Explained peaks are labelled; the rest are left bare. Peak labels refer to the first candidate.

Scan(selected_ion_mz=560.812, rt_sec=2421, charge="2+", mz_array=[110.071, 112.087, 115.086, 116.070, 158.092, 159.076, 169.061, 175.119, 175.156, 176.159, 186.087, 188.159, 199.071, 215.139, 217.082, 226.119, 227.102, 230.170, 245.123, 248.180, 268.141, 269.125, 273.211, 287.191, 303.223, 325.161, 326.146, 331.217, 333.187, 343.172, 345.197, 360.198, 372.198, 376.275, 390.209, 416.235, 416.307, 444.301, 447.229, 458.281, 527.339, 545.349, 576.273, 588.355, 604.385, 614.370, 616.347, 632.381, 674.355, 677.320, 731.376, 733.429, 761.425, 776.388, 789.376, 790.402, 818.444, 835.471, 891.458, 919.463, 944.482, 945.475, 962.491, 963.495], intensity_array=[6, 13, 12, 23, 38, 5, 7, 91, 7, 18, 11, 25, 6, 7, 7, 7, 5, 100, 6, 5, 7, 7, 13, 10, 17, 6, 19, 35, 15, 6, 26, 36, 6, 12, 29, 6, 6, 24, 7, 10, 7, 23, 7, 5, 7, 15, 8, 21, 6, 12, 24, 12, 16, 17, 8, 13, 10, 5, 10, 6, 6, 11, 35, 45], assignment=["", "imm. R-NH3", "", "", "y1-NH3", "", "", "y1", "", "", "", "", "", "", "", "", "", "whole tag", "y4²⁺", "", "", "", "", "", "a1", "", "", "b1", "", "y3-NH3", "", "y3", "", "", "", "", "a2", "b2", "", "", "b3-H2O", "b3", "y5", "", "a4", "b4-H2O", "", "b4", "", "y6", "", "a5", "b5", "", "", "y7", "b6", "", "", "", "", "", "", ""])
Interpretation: (tmt)-TLTSEGQR, very high, 99%
Mods: a TMT 6/10/11-plex tag on the N-terminus; Molecular formula: C43[13C]4H82N13[15N]O17; Calculated monoisotopic mass: 1119.6087 Da; Cleavages seen: 7 of 7; Protein match: EGF domain-specific O-linked N-acetylglucosamine transferase (EOGT, Q5NDL2)

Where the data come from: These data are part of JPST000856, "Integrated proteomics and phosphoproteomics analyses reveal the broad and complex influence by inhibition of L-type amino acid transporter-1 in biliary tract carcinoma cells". The material is from Homo sapiens. Sample conditions: strain: KKU-100; material: biliary tract cancer cells; extract: whole proteome. The protein sample was treated with trypsin for digestion. Instrument: Q Exactive.